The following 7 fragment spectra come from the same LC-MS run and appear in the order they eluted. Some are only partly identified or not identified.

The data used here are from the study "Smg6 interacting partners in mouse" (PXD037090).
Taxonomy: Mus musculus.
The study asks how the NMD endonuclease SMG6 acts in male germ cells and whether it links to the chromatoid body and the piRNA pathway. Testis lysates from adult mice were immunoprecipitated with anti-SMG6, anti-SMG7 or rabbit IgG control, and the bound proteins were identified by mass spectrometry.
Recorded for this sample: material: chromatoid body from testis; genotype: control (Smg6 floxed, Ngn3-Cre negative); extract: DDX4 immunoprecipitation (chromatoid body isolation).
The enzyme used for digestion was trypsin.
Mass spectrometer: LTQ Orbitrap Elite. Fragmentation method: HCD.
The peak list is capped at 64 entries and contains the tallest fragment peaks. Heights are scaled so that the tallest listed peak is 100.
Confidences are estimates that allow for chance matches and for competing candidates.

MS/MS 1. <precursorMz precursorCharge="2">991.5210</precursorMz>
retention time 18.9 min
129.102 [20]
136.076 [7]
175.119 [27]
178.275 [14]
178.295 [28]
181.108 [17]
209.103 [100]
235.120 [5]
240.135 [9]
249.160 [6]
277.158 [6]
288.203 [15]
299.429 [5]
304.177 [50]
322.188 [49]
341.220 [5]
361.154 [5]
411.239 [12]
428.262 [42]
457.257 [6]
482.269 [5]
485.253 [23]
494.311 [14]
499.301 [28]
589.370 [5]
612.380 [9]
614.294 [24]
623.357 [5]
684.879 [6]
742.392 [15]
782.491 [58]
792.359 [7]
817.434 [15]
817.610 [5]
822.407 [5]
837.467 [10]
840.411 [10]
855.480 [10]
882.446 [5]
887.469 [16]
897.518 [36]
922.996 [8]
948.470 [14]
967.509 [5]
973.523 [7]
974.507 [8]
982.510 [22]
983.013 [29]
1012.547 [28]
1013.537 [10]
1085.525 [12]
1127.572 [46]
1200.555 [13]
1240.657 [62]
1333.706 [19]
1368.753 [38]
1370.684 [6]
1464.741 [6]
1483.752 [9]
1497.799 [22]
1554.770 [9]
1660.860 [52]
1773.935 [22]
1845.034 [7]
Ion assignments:
- y1, 175.119
- y4, 428.262
- y5, 499.301
- y6, 612.380
- y8, 782.491
- y9, 897.518
- y10, 1012.547
- y11, 1127.572
- y12, 1240.657
- y13, 1368.753
- y13++, 684.879
- y14, 1497.799
- y15, 1660.860
- y16, 1773.935
- y16++, 887.469
- y17++, 922.996
- b2, 209.103
- b3, 322.188
- b4, 485.253
- b5, 614.294
- b6, 742.392
- b7, 855.480
- b9, 1085.525
- b10, 1200.555
- b13, 1483.752
- b14, 1554.770
- y4-NH3, 411.239
- y5-NH3, 482.269
- b3-H2O, 304.177
- b7-H2O, 837.467
- a2, 181.108
- a4, 457.257
- precursor-H2O++, 982.510
- precursor-NH3++, 983.013
- internal-IY-CO, 249.160
- internal-IY, 277.158
- immonium Y, 136.076
Candidate: HAIYEKLDDDGLIAPGVR
How sure: 0.99
Mods: none | Precursor mass error: +0.3 ppm | Matched intensity: 78% | Cleavages seen: 14 of 17 | Source protein: DNA-directed RNA polymerase II subunit RPB2 (Polr2b, Q8CFI7) | Precursor neutral mass: 1981.027 Da

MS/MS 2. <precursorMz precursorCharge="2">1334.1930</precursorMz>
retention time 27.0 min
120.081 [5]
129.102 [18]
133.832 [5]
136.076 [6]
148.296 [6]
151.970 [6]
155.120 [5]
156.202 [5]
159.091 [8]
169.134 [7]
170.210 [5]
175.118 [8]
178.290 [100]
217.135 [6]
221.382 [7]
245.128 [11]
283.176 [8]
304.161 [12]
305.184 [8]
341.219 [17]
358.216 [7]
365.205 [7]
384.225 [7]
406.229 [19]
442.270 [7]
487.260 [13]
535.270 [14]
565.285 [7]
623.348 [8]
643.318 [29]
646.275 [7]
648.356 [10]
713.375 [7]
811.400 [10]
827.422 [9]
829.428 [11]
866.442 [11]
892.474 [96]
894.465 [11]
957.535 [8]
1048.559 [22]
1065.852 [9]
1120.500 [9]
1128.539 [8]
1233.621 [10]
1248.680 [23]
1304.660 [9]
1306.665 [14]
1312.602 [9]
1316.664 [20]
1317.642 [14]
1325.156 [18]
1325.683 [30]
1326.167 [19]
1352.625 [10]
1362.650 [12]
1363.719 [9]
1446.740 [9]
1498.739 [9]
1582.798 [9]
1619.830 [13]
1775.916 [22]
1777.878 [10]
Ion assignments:
- y3, 305.184
- y4, 406.229
- y5, 535.270
- y6, 648.356
- y8, 892.474
- y10, 1048.559
- y12, 1248.680
- y13, 1363.719
- b4, 442.270
- b8, 829.428
- b9, 957.535
- b12, 1304.660
- b15, 1619.830
- b17, 1775.916
- y1-H2O, 129.102
- precursor-NH3++, 1325.683
- immonium F, 120.081
Candidate: KVVDNTTAKEFADSLGVPFLETSAK
How sure: 0.90
Mods: none | Precursor mass error: -3.3 ppm | Matched intensity: 37% | Cleavages seen: 11 of 24 | Source protein: Ras-related protein Rab-1B (Rab1b, Q9D1G1) | Precursor neutral mass: 2666.371 Da

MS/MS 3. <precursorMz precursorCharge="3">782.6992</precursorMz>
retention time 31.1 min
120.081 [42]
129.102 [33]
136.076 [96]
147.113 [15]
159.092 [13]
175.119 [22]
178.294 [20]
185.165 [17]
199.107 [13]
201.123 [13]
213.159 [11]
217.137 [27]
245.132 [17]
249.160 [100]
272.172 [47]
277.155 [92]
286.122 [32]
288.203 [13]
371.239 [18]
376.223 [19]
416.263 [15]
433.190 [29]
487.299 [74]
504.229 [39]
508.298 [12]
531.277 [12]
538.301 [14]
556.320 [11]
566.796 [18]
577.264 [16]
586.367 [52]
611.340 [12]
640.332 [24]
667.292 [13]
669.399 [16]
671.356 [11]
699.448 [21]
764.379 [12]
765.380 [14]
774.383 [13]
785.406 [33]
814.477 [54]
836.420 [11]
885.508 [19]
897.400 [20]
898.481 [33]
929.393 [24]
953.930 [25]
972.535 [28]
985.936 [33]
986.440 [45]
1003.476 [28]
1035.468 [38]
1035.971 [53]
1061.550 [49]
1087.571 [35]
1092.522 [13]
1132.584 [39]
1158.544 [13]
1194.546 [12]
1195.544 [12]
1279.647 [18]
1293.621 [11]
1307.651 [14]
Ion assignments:
- y1, 147.113
- y5, 577.264
- y16++, 929.393
- y17++, 985.936
- y18++, 1035.468
- b2, 277.155
- b3, 376.223
- y1-H2O, 129.102
- y16-CH4SO++, 897.400
- y18-CH4SO++, 1003.476
- b17-NH3++, 953.930
- a2, 249.160
- immonium F, 120.081
- immonium Y, 136.076
- y17++ M+1, 986.440
- y18++ M+1, 1035.971
Candidate: YLVLDEADRMLDMGFGPEM[Oxidation]K
How sure: 0.80
Next best: YLVLDEADRMLDM[Oxidation]GFGPEMK (0.05)
Source protein: ATP-dependent RNA helicase DDX4 (Ddx4, Q61496) | Precursor neutral mass: 2345.076 Da
Probable co-eluting peptide: MLPTIIADNAGYDSADLVAQLR, charge 3, m/z 783.07; its peaks: y1 175.119, b2 245.132, y2 288.203, y3 416.263, y4 487.299, b5 556.320, y5 586.367, b6 669.399, y6 699.448, y7 814.477, y10 1087.571, y12 1307.651

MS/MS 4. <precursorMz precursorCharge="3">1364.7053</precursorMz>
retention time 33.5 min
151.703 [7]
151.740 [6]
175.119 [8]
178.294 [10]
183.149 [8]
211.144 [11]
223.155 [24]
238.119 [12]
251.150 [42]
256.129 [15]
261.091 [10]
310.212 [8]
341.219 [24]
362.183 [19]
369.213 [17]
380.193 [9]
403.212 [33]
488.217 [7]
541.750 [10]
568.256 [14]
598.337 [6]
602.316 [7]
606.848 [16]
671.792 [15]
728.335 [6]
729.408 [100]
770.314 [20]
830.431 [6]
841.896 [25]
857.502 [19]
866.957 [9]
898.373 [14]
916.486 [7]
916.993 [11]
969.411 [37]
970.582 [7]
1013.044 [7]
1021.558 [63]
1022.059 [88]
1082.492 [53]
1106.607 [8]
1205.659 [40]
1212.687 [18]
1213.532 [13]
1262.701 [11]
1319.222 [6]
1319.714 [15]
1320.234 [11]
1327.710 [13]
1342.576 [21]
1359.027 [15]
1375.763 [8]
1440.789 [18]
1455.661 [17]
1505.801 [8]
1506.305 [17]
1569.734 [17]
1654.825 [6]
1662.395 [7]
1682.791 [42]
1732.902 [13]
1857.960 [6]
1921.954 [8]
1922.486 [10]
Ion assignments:
- y1, 175.119
- y3, 403.212
- y6, 729.408
- y7, 857.502
- y8, 970.582
- y10, 1212.687
- y10++, 606.848
- y11, 1327.710
- y12, 1440.789
- y14, 1732.902
- y14++, 866.957
- y15++, 916.486
- y17++, 1021.558
- y19++, 1106.607
- y21++, 1205.659
- y23++, 1319.222
- y24++, 1375.763
- y26++, 1505.801
- b2, 251.150
- b3, 380.193
- b5, 568.256
- b7, 770.314
- b8, 898.373
- b9, 969.411
- b10, 1082.492
- b10++, 541.750
- b11, 1213.532
- b12, 1342.576
- b12++, 671.792
- b13, 1455.661
- b13++, 728.335
- b15, 1682.791
- b15++, 841.896
- y10-NH3++, 598.337
- y17-NH3++, 1013.044
- b3-H2O, 362.183
- a2, 223.155
- precursor-NH3+++, 1359.027
- internal-LP-CO, 183.149
- internal-LP, 211.144
- internal-PTG-H2O, 238.119
- internal-PTG, 256.129
- internal-ME, 261.091
- internal-PIV, 310.212
- internal-LNL, 341.219
- internal-LPTG, 369.213
- internal-MELN, 488.217
- internal-PIVYE, 602.316
- y15++ M+1, 916.993
- y17++ M+1, 1022.059
- y23++ M+1, 1319.714
- y26++ M+1, 1506.305
Candidate: HLEGMSDQAIMELNLPTGIPIVYELDQNLKPTKPMR
How sure: 0.99
Mods: none | Precursor mass error: +1.1 ppm | Matched intensity: 91% | Cleavages seen: 23 of 35 | Source protein: Phosphoglycerate mutase 2 (Pgam2, O70250) | Precursor neutral mass: 4091.094 Da

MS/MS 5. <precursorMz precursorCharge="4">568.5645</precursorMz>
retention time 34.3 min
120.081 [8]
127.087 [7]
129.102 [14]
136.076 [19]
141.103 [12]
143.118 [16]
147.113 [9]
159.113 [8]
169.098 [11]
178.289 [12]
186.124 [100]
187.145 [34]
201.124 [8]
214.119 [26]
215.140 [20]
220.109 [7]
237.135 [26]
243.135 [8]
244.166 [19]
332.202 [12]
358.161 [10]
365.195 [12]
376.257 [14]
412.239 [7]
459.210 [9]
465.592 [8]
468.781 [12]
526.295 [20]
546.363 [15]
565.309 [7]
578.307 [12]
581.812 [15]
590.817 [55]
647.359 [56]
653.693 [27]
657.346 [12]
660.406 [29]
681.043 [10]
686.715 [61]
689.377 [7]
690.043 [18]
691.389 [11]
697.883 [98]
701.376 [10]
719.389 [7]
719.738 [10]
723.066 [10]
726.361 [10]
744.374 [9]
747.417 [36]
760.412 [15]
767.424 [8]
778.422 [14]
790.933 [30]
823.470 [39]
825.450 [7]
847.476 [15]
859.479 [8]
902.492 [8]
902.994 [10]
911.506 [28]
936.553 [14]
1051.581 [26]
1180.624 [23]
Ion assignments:
- y1, 147.113
- y3, 376.257
- y5, 546.363
- y6, 660.406
- y7, 823.470
- y7++, 412.239
- y8, 936.553
- y8++, 468.781
- y9, 1051.581
- y9++, 526.295
- y10, 1180.624
- y10++, 590.817
- y11++, 647.359
- y12++, 697.883
- y12+++, 465.592
- y13++, 747.417
- y14++, 790.933
- y15++, 847.476
- y16++, 911.506
- y17+++, 653.693
- y18+++, 686.715
- y19+++, 719.738
- b2, 214.119
- b5, 578.307
- b6, 691.389
- b7, 778.422
- y1-H2O, 129.102
- y10-H2O++, 581.812
- y16-H2O++, 902.492
- y16-NH3++, 902.994
- b7-H2O, 760.412
- b8-H2O, 859.479
- a2, 186.124
- internal-TL-CO, 187.145
- internal-LS, 201.124
- internal-TL, 215.140
- internal-VH, 237.135
- internal-LE, 243.135
- internal-LED, 358.161
- internal-VHQ, 365.195
- internal-TLED, 459.210
- immonium Y, 136.076
Candidate: NVVHQLSVTLEDLYNGITKK
How sure: 0.99
Mods: none | Precursor mass error: +0.8 ppm | Matched intensity: 82% | Cleavages seen: 17 of 19 | Source protein: DnaJ homolog subfamily A member 4 (Dnaja4, Q9JMC3) | Precursor neutral mass: 2270.229 Da

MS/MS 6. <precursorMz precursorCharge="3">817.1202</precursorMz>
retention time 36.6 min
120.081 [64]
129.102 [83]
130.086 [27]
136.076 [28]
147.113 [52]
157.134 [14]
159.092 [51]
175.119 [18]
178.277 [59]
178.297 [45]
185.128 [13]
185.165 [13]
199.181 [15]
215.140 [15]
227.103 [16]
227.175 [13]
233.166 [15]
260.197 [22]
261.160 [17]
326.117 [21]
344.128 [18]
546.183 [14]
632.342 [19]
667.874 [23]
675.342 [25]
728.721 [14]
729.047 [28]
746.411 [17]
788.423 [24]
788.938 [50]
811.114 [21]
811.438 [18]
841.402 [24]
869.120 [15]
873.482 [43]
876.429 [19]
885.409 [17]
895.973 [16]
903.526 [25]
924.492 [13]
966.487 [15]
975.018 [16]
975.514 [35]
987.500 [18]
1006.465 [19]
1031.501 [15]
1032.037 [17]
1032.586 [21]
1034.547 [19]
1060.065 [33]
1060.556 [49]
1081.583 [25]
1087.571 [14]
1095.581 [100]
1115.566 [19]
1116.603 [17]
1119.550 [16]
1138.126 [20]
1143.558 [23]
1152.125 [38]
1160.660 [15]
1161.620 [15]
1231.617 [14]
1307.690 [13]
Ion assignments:
- y1, 147.113
- y2, 260.197
- y12++, 667.874
- y14++, 788.938
- b7, 873.482
- b14++, 895.973
- b15++, 924.492
- b16++, 975.018
- b18++, 1060.065
- b19++, 1095.581
- b20++, 1152.125
- y1-H2O, 129.102
- y1-NH3, 130.086
- y19-H2O++, 1081.583
- precursor-H2O+++, 811.114
- precursor-NH3+++, 811.438
- immonium F, 120.081
- immonium Y, 136.076
- b16++ M+1, 975.514
Candidate: LRDFLLDIEDRIYQGTLGAIK
How sure: 0.90
Mods: none | Precursor mass error: +0.5 ppm | Matched intensity: 43% | Cleavages seen: 8 of 20 | Source protein: Bromodomain adjacent to zinc finger domain protein 1A (Baz1a, O88379) | Precursor neutral mass: 2448.339 Da

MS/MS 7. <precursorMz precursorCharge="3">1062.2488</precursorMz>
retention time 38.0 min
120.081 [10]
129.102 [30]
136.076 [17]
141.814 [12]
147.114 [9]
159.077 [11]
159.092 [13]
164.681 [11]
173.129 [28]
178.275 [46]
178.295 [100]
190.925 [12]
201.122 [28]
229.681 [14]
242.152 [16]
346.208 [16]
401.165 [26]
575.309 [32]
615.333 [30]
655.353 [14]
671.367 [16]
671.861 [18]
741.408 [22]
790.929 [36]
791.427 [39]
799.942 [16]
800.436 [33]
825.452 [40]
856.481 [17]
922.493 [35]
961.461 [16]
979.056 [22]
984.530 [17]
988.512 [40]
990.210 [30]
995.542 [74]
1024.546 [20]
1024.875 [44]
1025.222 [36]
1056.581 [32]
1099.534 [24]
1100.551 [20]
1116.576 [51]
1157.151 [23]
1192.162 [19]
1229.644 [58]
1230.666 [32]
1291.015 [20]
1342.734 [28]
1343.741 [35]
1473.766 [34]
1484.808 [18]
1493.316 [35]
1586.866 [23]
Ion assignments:
- y1, 147.114
- y3, 346.208
- y5, 575.309
- y7, 825.452
- y8, 988.512
- y9, 1116.576
- y10, 1229.644
- y10++, 615.333
- y11, 1342.734
- y12, 1473.766
- y13, 1586.866
- y16++, 922.493
- y17++, 979.056
- y20++, 1157.151
- y27+++, 995.542
- y28+++, 1024.546
- b2, 201.122
- b13++, 671.367
- b16++, 799.942
- b17++, 856.481
- y1-H2O, 129.102
- y9-NH3, 1099.534
- b16-H2O++, 790.929
- b16-NH3++, 791.427
- a2, 173.129
- precursor-NH3+++, 1056.581
- internal-SA, 159.077
- internal-PSTD, 401.165
- immonium Y, 136.076
- y28+++ M+1, 1024.875
- y11 M+1, 1343.741
Candidate: ISPSTDSLAKDLIVSALMLIQYHLTQQAK
How sure: 0.99
Mods: none | Precursor mass error: +1.0 ppm | Matched intensity: 62% | Cleavages seen: 15 of 28 | Precursor neutral mass: 3183.725 Da